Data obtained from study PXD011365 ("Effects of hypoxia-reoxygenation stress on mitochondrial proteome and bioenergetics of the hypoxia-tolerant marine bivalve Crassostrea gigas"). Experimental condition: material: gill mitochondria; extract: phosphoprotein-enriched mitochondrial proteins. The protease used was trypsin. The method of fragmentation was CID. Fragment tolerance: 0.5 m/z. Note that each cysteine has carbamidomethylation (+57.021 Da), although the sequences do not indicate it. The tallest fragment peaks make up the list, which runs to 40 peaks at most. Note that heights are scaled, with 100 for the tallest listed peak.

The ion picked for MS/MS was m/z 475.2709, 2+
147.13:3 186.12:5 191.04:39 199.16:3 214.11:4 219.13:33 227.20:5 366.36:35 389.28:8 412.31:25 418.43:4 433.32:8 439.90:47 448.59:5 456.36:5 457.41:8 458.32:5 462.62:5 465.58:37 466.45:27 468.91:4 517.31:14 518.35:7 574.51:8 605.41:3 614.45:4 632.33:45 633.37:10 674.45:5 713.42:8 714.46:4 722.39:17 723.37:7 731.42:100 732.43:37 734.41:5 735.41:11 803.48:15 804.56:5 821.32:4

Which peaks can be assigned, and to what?
mz,ion
147.13,y1 +K
389.28,y3 +LE
517.31,y4 +K
632.33,y5 +D
731.42,y6 +V
366.36,y6++
439.90,y7++ +F
219.13,b2 +AF
433.32,b4 +VD
674.45,b6 +KL
803.48,b7 +E
614.45,y5-H2O
713.42,y6-H2O
191.04,a2
518.35,y4 iso1
633.37,y5 iso1
732.43,y6 iso1
804.56,b7 iso1

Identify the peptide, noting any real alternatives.
AFVDKLEK (secure, 99%)

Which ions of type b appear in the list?
b2, b4, b6 and b7.